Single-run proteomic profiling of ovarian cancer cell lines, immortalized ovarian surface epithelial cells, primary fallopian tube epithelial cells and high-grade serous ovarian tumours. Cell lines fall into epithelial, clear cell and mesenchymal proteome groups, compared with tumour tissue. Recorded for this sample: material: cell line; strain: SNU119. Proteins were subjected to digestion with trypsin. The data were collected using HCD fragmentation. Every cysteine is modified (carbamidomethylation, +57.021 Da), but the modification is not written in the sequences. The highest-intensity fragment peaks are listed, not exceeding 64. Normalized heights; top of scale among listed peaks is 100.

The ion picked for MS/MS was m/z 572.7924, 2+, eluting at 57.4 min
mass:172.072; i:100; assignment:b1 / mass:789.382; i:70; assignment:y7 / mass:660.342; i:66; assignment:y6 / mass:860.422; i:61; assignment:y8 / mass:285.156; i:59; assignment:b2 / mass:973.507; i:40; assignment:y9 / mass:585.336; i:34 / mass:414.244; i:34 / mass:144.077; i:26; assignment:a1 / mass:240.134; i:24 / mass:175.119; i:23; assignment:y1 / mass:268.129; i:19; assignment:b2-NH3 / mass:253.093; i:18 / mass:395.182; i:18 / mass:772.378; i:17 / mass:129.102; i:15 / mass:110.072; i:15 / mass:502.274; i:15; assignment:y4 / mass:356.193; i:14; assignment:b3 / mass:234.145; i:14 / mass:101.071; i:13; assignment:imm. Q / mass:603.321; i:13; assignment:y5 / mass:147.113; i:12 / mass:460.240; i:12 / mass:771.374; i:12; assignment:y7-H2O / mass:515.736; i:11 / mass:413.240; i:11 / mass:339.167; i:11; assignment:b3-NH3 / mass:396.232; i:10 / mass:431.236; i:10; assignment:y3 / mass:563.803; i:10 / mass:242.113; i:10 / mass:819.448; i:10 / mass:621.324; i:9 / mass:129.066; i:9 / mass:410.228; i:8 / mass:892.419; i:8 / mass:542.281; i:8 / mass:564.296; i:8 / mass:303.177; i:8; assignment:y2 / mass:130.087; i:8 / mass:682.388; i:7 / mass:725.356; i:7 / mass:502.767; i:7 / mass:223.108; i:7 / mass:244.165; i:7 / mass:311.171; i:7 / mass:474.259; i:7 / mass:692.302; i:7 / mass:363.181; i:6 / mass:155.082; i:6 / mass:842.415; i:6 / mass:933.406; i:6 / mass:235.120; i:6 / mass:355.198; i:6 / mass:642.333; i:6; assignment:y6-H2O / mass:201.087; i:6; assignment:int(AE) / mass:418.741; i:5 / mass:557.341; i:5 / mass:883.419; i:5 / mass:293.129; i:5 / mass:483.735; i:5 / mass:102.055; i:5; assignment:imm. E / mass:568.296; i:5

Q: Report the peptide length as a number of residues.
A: 10 amino acid residues.

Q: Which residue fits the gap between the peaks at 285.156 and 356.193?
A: The separation is 71.037, consistent with alanine (A) at residue mass 71.037.

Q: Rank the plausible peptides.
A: [Carbamyl]-QLAEGTAQQR (0.99)

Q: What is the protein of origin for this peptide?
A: Plectin (PLEC, Q15149), residues 1836 to 1845.